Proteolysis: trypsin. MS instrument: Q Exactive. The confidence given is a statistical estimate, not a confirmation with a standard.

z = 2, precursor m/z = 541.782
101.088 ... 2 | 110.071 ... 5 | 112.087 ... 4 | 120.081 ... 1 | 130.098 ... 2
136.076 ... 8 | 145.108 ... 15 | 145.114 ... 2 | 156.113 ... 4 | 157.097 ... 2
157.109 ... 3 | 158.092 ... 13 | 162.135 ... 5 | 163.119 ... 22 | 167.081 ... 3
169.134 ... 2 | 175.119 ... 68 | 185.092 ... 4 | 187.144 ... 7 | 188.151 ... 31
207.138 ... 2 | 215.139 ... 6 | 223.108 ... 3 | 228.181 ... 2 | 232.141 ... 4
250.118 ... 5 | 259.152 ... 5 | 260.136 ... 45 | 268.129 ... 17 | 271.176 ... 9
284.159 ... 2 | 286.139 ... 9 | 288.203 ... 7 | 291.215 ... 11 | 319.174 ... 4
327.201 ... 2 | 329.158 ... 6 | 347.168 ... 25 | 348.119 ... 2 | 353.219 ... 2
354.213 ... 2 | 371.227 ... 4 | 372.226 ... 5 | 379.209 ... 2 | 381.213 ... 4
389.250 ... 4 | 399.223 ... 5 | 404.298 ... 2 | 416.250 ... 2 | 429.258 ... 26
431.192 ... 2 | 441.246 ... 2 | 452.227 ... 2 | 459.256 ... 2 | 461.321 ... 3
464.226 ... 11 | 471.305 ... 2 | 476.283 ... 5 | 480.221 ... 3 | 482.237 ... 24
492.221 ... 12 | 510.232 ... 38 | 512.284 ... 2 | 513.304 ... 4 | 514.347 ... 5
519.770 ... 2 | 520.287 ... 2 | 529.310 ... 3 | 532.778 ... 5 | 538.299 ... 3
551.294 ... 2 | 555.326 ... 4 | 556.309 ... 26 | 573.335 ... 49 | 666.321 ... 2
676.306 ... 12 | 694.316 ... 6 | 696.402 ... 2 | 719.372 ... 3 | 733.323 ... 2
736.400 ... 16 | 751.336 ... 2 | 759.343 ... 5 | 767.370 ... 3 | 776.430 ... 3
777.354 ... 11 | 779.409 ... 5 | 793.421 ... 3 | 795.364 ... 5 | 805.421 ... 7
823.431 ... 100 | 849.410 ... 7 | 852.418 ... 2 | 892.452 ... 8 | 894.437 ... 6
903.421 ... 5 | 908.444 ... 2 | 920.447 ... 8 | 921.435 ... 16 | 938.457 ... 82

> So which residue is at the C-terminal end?
Arginine (R)

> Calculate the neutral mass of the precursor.
First m/z − 1.00728, then × 2: 1081.549 Da.

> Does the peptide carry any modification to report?
Yes, this peptide carries an iTRAQ 4-plex tag on the N-terminus and deamidation on N1.

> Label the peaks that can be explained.
175.119 is y_1 | 288.203 is y_2 | 389.250 is y_3 | 476.283 is y_4 | 573.335 is y_5 | 736.400 is y_6 | 823.431 is y_7 | 260.136 is b_1 | 347.168 is b_2 | 510.232 is b_3 | 694.316 is b_5 | 795.364 is b_6 | 908.444 is b_7 | 157.109 is y_1-H2O | 158.092 is y_1-NH3 | 271.176 is y_2-NH3 | 372.226 is y_3-NH3 | 459.256 is y_4-NH3 | 555.326 is y_5-H2O | 556.309 is y_5-NH3 | 719.372 is y_6-NH3 | 805.421 is y_7-H2O | 329.158 is b_2-H2O | 492.221 is b_3-H2O | 676.306 is b_5-H2O | 777.354 is b_6-H2O | 232.141 is a_1 | 319.174 is a_2 | 482.237 is a_3 | 666.321 is a_5 | 767.370 is a_6 | 532.778 is precursor-H2O++ | 157.097 is internal-PS-CO | 167.081 is internal-PS-H2O | 185.092 is internal-PS | 187.144 is internal-TL-CO | 215.139 is internal-TL | 268.129 is internal-PST-H2O | 286.139 is internal-PST | 399.223 is internal-PSTL | 112.087 is R-NH3 immonium | 136.076 is Y immonium | 145.108 is cleaved tag

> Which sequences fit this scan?
(+144.10)-N(+0.98)SYPSTLR, firm

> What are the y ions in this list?
y1, y2, y3, y4, y5, y6 and y7.

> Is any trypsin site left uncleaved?
There are none.

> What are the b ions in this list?
b1, b2, b3, b5, b6 and b7.